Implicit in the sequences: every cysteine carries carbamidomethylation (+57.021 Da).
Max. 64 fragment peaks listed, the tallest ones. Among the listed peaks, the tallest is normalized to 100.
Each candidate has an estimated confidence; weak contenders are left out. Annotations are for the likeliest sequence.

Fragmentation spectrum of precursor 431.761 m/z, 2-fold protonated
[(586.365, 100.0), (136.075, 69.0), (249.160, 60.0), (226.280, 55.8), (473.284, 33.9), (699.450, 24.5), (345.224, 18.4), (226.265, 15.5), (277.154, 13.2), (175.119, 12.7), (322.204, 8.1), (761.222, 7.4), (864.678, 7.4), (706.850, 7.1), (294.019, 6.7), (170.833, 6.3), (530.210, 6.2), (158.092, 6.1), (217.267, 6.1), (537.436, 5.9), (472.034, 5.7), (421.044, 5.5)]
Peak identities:
175.119 → y1 +R
345.224 → y3 +AV
473.284 → y4 +Q
586.365 → y5 +L
699.450 → y6 +L
277.154 → b2 +YL
158.092 → y1-17
249.160 → a2
136.075 → Imm-Y
Ranking:
1. YLLQAVR, 99%
Elemental formula: C40H67N11O10; Monoisotopic mass: 861.5072 Da; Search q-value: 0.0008; Species: Chlamydomonas reinhardtii; Order not shown by the fragments: A5-V6

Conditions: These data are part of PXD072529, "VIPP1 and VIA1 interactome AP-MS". Species listed for the study: Synechocystis sp. PCC 6803 and Chlamydomonas reinhardtii. Conditions of this sample: extract: co-immunoprecipitation eluate, in-gel trypsin digest. The enzyme used for digestion was trypsin. Fragmentation: HCD.